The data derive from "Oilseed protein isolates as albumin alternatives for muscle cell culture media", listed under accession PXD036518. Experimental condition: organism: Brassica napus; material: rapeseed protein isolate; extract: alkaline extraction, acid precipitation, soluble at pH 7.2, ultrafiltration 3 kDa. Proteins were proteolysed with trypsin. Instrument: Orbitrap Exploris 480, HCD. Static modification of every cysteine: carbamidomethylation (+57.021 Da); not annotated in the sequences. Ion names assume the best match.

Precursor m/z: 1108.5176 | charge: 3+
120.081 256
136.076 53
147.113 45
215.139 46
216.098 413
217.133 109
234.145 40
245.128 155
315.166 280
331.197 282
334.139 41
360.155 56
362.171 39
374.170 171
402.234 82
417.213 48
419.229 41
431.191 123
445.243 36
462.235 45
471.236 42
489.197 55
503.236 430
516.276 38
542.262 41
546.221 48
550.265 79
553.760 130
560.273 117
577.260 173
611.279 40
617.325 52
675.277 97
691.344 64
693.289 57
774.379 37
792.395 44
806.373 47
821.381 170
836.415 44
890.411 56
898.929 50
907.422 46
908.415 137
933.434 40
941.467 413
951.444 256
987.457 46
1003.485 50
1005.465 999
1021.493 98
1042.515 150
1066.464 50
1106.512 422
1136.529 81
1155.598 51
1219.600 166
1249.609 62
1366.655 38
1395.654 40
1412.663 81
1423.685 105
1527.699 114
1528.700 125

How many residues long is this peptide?
30 residues in total.

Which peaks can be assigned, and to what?
120.08: imm F | 136.08: imm Y | 147.11: y1 | 215.14: int. LT | 216.10: b2 | 217.13: int. PF-CO | 234.15: y2 | 245.13: int. PF | 315.17: b3 | 331.20: y3 | 334.14: int. FEG | 360.16: int. FDP | 362.17: int. VFD | 374.17: y7-NH3 2+ | 402.23: y4 | 419.23: int. GFLT | 431.19: int. PFEG | 445.24: int. PFSL | 462.24: b4 | 471.24: y10-CH4SO 2+ | 489.20: int. DPFE | 503.24: y10 2+ | 516.28: y5 | 553.76: y11 2+ | 560.27: int. PFSLD | 577.26: b5 | 617.33: y6 | 691.34: int. PFEGFL | 821.38: b7 | 890.41: b8-H2O | 898.93: y17 2+ | 908.42: b8 | 941.47: y10-CH4SO | 987.46: y10-H2O | 1003.49: b9-H2O | 1005.47: y10 | 1021.49: b9 | 1042.52: y11-CH4SO | 1106.51: y11 | 1136.53: b10 | 1155.60: y12-CH4SO | 1219.60: y12 | 1249.61: b11 | 1366.66: y13 | 1395.65: b12-NH3 | 1412.66: b12 | 1423.69: y14 | 1527.70: b13 | 1528.70: b13 iso1

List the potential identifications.
* TNVFDPFSLDLYDPFEGFLTPSGM(ox)TNAPSK [firm, 99%]

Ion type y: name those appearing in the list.
y1, y2, y3, y4, y5, y6, y10, y11, y12, y13, y14 and y17.